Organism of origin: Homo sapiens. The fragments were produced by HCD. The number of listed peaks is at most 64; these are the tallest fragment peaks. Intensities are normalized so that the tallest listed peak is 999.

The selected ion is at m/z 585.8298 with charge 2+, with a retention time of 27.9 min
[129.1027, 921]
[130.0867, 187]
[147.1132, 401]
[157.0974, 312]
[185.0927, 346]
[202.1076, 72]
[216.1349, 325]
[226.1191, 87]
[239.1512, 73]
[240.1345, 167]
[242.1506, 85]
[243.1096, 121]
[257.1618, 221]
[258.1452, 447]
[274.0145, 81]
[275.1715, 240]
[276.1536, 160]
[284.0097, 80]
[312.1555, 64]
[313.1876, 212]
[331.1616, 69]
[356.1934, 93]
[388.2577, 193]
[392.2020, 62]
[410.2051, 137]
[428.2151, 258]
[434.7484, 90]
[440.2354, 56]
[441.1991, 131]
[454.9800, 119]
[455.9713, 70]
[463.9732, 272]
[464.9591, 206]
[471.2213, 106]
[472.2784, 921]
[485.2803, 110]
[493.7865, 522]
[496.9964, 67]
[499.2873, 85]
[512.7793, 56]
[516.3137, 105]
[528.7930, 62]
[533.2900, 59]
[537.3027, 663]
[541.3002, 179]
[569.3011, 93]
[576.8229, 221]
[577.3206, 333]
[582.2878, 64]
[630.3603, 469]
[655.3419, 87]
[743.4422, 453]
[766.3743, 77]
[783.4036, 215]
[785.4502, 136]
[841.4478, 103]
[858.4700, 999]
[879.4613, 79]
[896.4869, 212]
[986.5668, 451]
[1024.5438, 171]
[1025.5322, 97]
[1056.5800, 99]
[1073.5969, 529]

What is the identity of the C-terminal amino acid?
Lysine (K)

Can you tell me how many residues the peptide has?
Residues: 10.

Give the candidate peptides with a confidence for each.
PSKDINQLQK - 99%

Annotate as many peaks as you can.
147.11 y(1), 275.17 y(2), 388.26 y(3), 516.31 y(4), 630.36 y(5), 743.44 y(6), 858.47 y(7), 986.57 y(8), 493.79 y(8)^2, 1073.60 y(9), 537.30 y(9)^2, 185.09 b(2), 313.19 b(3), 428.22 b(4), 541.30 b(5), 655.34 b(6), 783.40 b(7), 392.20 b(7)^2, 896.49 b(8), 1024.54 b(9), 512.78 b(9)^2, 129.10 y(1)-H2O, 130.09 y(1)-NH3, 257.16 y(2)-H2O, 258.15 y(2)-NH3, 499.29 y(4)-NH3, 841.45 y(7)-NH3, 1056.58 y(9)-NH3, 528.79 y(9)-NH3^2, 410.21 b(4)-H2O, 766.37 b(7)-NH3, 879.46 b(8)-NH3, 440.24 b(8)-NH3^2, 157.10 a(2), 576.82 parent-H2O^2, 577.32 parent-NH3^2, 216.13 internal SK, 242.15 internal QL, 243.11 internal NQ, 331.16 internal SKD, 356.19 internal INQ, 471.22 internal DINQ

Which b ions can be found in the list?
b2, b3, b4, b5, b6, b7, b8 and b9.

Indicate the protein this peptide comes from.
Villin-like protein (VILL, O15195), residues 239 to 248.